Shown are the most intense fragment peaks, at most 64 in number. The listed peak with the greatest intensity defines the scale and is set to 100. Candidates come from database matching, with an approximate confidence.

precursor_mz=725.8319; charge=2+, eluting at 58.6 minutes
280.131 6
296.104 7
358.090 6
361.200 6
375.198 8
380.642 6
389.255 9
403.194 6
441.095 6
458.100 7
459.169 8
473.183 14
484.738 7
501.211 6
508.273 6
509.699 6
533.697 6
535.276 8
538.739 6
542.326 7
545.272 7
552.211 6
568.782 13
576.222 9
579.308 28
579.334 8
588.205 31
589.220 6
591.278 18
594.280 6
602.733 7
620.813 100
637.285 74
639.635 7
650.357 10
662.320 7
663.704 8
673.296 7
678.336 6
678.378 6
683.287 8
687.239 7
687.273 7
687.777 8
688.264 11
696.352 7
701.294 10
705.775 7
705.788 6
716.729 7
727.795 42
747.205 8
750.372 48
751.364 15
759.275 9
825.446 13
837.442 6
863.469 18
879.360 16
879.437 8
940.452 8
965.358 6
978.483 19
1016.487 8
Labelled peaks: 637.285 y5; 750.372 y6 +L; 863.469 y7 +L; 978.483 y8 +D; 473.183 b4; 588.205 b5 +D; 701.294 b6 +L; 683.287 b6-H2O; 673.296 a6; 459.169 DDID internal
Best candidate: EDDIDLLGEEFR (highly likely)
Modifications: none
Mass error: -9.0 ppm
Intensity explained: 29%
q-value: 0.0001
Neutral mass: 1449.649 Da
Residues whose order the peaks leave open: E1-I4, G8-R12

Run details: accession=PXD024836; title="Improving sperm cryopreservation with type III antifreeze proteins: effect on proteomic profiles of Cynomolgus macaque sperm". Experimental condition: organism: Macaca fascicularis; material: sperm. The peptides result from digestion with trypsin. MS instrument: timsTOF Pro.